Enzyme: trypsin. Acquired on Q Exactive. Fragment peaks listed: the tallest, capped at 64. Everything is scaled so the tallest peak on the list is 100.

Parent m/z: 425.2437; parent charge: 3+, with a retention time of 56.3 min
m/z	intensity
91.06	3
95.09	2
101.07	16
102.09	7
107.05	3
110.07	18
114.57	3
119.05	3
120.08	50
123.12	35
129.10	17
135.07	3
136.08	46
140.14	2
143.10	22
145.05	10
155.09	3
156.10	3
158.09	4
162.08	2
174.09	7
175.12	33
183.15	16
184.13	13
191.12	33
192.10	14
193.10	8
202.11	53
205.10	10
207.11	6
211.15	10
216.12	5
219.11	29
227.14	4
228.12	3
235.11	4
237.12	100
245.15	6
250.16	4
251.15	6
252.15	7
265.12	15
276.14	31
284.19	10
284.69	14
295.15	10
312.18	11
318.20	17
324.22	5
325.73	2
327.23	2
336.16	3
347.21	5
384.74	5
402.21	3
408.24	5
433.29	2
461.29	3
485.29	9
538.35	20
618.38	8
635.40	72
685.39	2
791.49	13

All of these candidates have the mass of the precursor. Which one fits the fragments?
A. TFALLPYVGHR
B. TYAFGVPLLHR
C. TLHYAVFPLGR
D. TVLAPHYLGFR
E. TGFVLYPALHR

TYAFGVPLLHR, candidate B.

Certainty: high, 99%
Fragment assignments:
- 237.12: a2
- 635.40: y5
- 120.08: imm(F)
- 136.08: imm(Y)
- 191.12: int(AF-28)
- 175.12: y1
- 276.14: int(AFG)
- 219.11: int(AF)
- 538.35: y4
- 110.07: imm(H)
- 318.20: y5^2
- 183.15: int(PL-28)
- 265.12: b2
- 791.49: y7
- 312.18: y2
- 211.15: int(PL)
- 295.15: y2-17
- 205.10: int(FG)
- 618.38: y5-17
- 207.11: int(YA-28)
- 251.15: int(LH)
- 408.24: y3-17
- 158.09: y1-17
- 235.11: int(YA)
- 461.29: int(PLLH)
- 336.16: b3